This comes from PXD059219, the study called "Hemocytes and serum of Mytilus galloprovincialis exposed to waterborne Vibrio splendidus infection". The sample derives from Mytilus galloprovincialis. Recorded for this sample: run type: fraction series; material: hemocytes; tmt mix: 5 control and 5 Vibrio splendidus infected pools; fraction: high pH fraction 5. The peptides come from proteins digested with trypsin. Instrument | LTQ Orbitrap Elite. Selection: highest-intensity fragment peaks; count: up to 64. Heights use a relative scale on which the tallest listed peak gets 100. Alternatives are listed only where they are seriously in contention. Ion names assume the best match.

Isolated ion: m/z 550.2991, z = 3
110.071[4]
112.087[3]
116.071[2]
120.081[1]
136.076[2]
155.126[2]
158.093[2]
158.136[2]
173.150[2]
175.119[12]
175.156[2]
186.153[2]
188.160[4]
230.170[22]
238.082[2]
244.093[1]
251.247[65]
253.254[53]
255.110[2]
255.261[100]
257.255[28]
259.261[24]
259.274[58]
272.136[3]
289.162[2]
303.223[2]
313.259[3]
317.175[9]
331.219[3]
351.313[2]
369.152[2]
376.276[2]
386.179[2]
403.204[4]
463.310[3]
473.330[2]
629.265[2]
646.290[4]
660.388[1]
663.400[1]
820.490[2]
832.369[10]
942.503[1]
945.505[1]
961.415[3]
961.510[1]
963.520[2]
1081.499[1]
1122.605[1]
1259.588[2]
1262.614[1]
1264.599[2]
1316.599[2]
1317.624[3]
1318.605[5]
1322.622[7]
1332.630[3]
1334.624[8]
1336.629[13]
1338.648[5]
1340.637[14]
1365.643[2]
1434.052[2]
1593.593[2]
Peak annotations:
112.087,Imm-R-NH3
158.093,y(1)-NH3
175.119,y(1)
230.170,tag ion
272.136,y(2)-NH3
289.162,y(2)
303.223,a(1)
331.219,b(1)
386.179,y(3)-NH3
403.204,y(3)
629.265,y(5)-NH3
646.290,y(5)
832.369,y(6)
961.415,y(7)
Possible peptides:
- (tmt)-TK(tmt)EWNENNR (probable)
Precursor mass error: +1.2 ppm
Bond coverage: 7 of 8
Source protein: Amine oxidase domain-containing protein (MGAL_10B084711, A0A8B6G0H6)
Protein positions: 192-200
Organism: Mytilus galloprovincialis
Observed mass: 1647.875 Da
Order not shown by the fragments: N5-E6